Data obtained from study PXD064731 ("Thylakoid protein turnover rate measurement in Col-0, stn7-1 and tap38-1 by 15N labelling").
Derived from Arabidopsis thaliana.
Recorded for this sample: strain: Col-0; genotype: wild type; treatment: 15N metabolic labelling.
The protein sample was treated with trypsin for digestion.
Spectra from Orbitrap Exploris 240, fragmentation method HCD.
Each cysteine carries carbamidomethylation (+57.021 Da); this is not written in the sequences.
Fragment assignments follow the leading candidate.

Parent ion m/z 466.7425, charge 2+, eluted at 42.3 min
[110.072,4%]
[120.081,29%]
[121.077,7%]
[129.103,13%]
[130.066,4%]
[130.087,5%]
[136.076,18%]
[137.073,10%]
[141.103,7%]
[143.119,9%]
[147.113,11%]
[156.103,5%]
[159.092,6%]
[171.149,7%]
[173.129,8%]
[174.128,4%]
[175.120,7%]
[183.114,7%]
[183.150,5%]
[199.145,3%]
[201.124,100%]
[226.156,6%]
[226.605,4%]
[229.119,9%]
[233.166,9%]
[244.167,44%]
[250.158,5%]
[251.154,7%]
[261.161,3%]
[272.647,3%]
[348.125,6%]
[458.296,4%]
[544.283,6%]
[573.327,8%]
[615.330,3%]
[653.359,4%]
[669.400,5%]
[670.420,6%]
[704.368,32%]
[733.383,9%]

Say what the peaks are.
y1-18 129.10 | y1-17 130.09 | y1 147.11 | a2 201.12 | y2-18 226.16 | b2 229.12 | y2 244.17 | int(MDT) 348.13 | y4 458.30 | y5 573.33 | y6 704.37

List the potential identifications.
  DIMDTLPK (99%)

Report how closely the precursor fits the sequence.
Computed m/z 466.7415, giving +2.1 ppm error.

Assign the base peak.
The ion at m/z 201.124 is a2, corresponding to the first 2 residues (DI), charge 1+, minus CO.

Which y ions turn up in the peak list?
y1, y2, y4, y5 and y6.